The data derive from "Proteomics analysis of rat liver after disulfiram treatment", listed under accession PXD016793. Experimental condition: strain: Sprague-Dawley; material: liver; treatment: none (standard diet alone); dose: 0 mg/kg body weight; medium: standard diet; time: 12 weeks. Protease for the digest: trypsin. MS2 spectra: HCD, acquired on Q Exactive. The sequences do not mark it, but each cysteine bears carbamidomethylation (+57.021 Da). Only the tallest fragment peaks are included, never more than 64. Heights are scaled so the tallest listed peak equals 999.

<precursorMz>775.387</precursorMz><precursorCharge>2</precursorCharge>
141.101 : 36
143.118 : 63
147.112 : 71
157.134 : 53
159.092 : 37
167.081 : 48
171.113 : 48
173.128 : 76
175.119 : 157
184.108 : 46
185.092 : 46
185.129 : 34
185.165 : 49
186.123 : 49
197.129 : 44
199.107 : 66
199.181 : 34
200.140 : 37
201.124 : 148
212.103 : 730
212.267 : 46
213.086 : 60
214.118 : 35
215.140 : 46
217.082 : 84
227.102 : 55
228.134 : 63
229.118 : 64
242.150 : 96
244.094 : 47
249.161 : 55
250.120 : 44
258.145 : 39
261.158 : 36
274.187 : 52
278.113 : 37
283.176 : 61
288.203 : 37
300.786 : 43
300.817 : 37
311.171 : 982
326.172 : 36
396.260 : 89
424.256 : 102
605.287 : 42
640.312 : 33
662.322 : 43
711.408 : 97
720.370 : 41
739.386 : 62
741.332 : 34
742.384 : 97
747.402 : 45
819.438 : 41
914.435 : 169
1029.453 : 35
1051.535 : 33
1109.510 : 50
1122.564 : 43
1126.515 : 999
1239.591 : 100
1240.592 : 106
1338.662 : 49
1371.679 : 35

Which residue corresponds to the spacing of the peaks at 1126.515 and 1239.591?
The step is 113.076; leucine or isoleucine (L/I) has residue mass 113.084 and matches it.

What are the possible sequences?
PNVIPDGDFSSFVR 0.99

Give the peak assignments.
175.119 = y_1 | 184.108 = a_2 | 185.092 = PD-CO internal | 186.123 = NV-CO internal | 212.103 = b_2 | 213.086 = PD internal | 214.118 = NV internal | 274.187 = y_2 | 283.176 = a_3 | 311.171 = b_3 | 326.172 = IPD internal | 396.260 = a_4 | 424.256 = b_4 | 742.384 = y_6 | 914.435 = y_8 | 1029.453 = y_9 | 1126.515 = y_10 | 1239.591 = y_11 | 1240.592 = y_11 iso1 | 1338.662 = y_12